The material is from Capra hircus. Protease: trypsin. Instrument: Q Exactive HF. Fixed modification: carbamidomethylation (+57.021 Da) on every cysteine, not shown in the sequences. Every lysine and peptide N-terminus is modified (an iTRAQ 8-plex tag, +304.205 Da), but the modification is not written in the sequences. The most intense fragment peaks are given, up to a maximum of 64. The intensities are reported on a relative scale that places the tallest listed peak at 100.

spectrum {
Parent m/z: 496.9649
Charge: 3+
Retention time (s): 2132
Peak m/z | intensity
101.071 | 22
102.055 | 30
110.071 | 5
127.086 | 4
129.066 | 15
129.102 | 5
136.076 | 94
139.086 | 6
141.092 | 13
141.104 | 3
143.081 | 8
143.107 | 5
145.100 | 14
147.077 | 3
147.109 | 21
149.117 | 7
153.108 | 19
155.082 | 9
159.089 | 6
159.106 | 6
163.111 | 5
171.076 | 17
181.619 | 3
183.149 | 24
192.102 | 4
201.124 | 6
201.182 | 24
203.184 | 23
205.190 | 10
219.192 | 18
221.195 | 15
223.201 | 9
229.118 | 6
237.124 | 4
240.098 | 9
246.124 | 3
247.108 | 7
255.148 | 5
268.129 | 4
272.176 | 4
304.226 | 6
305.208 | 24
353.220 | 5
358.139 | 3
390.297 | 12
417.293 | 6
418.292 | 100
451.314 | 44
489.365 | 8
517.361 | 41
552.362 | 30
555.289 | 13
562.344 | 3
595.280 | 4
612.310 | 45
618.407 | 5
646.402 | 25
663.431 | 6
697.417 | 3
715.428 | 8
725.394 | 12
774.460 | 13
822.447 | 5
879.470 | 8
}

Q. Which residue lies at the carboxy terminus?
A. K, lysine.

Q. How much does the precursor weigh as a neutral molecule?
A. It comes to 1487.873 Da, via (m/z − 1.00728) × 3.

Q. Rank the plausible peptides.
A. LVEQYTK, probability 99%

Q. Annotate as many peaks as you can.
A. 451.314 = y1 | 552.362 = y2 | 715.428 = y3 | 418.292 = b1 | 517.361 = b2 | 646.402 = b3 | 774.460 = b4 | 697.417 = y3-H2O | 390.297 = a1 | 489.365 = a2 | 618.407 = a3 | 229.118 = int. VE | 101.071 = Q immonium | 102.055 = E immonium | 136.076 = Y immonium | 305.208 = tag ion

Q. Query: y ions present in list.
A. y1, y2 and y3.

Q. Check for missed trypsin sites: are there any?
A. The peptide contains none.

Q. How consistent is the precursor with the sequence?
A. The m/z calculates to 496.9676, so the error is -5.4 ppm.

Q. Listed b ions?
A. b1, b2, b3 and b4.